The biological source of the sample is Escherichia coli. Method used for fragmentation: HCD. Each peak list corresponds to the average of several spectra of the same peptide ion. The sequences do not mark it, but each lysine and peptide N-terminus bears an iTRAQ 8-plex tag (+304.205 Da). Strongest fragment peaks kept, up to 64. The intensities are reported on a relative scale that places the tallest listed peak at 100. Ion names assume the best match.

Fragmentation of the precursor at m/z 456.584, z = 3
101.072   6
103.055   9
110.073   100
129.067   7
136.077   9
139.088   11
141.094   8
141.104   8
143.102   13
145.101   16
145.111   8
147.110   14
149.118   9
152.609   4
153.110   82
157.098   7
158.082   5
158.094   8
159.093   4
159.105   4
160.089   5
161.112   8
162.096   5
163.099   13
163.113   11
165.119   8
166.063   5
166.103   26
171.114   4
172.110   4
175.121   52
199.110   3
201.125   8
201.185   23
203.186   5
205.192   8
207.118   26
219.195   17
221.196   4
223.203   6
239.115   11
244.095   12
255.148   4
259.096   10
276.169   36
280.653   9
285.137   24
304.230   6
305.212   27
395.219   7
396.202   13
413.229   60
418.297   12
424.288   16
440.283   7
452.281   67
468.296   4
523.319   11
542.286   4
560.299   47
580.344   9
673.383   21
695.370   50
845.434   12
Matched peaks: 110.073 imm. H | 452.281 b1 | 413.229 y3 | 175.121 y1 | 695.370 b4 | 560.299 y4 | 276.169 y2 | 305.212 intact tag | 207.118 y3²⁺ | 285.137 internal-FH | 673.383 y5 | 424.288 a1 | 396.202 y3-NH3 | 244.095 internal-AGD | 845.434 y7 | 239.115 internal-HT | 523.319 b2 | 580.344 b3 | 280.653 y4²⁺ | 158.094 y1-NH3 | 395.219 y3-H2O | 129.067 internal-AG | 101.072 internal-AG-CO | 542.286 y4-H2O
Best hit: FAGDLFHTR
Certainty: high
Elemental formula: C56[13C]7H94N17[15N]O16 | Monoisotopic mass: 1366.7300 Da | Protein: Serine--tRNA ligase (serS, P0A8L1) | Order not fixed by the main ion series: none